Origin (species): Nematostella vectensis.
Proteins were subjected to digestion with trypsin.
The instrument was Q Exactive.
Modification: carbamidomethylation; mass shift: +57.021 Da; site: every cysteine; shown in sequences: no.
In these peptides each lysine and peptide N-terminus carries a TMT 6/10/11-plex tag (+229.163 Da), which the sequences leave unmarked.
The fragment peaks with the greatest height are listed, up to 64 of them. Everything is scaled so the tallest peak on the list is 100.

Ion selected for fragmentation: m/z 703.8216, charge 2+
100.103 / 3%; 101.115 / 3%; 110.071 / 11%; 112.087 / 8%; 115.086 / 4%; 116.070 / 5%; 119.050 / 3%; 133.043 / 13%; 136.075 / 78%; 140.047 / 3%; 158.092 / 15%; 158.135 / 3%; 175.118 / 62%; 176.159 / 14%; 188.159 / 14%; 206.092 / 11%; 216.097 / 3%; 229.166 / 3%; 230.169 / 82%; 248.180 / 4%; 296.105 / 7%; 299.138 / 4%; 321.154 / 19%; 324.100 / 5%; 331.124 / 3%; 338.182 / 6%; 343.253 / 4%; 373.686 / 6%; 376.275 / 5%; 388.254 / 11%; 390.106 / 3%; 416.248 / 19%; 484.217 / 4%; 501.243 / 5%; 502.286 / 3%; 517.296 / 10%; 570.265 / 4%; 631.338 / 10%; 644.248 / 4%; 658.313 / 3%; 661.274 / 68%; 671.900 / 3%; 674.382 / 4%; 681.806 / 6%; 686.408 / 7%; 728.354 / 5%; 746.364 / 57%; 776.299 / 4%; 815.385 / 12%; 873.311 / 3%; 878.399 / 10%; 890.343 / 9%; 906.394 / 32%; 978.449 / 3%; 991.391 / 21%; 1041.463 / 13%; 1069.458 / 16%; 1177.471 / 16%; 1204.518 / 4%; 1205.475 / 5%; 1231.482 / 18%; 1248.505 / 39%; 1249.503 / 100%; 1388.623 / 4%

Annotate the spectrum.
y1 +R at 175.118, y2 +Y at 338.182, y3 +Y at 501.243, y4 +C at 661.274, y5 +D at 776.299, y6 +N at 890.343, y7 +T at 991.391, b1 +W at 416.248, b2 +T at 517.296, b3 +N at 631.338, b4 +D at 746.364, b5 +C at 906.394, b6 +Y at 1069.458, y1-NH3 at 158.092, y2-NH3 at 321.154, y3-NH3 at 484.217, y4-NH3 at 644.248, y6-NH3 at 873.311, b4-H2O at 728.354, a1 at 388.254, a5 at 878.399, a6 at 1041.463, internal TN at 216.097, internal CY-CO at 296.105, internal CY at 324.100, internal TND at 331.124, internal NDC at 390.106, imm R-NH3 at 112.087, imm C(cam) at 133.043, imm Y at 136.075, tag ion at 230.169

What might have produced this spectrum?
WTNDCYYR
ID confidence: almost certain, 99%

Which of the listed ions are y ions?
y1, y2, y3, y4, y5, y6 and y7.

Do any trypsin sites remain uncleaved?
None were missed.